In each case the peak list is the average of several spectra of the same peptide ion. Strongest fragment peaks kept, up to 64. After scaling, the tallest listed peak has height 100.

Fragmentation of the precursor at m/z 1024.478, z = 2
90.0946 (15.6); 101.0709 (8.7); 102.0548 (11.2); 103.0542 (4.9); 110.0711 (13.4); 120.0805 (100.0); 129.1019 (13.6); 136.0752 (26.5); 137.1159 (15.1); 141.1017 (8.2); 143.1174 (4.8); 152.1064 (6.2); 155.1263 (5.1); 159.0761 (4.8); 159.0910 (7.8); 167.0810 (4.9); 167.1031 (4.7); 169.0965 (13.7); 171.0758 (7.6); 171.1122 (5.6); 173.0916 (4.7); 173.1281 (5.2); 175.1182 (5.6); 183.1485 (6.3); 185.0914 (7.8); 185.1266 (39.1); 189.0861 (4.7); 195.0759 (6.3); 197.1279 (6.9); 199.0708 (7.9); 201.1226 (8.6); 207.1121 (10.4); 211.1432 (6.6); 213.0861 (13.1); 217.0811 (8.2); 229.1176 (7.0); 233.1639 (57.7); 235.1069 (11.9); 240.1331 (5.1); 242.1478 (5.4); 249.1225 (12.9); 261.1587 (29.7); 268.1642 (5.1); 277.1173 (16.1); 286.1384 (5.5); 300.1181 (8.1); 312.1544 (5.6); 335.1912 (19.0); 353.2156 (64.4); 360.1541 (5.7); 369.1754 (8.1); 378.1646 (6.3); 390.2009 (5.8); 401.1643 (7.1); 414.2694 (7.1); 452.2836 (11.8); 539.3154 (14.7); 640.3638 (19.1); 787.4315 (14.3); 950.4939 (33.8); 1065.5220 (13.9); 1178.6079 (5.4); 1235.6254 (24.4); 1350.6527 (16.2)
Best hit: LFETSEN(deam)GLDYF(deam)TSVPAR
Probability correct: 50%
Alternative assignments: LFETSENGLDYF(deam)TSVPAR(cit) (prob. 10%)
Fragment matches (best match): 120.0805 is imm. F, 233.1639 is a(2), 261.1587 is b(2), 136.0752 is imm. Y, 102.0548 is imm. E, 401.1643 is internal N(deam)GLD, 378.1646 is internal FET, 390.2009 is b(3), 360.1541 is internal FET-H2O, 175.1182 is y(1), 286.1384 is internal N(deam)GL, 268.1642 is internal VPA

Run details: The sample derives from Escherichia coli. The fragmentation method was HCD.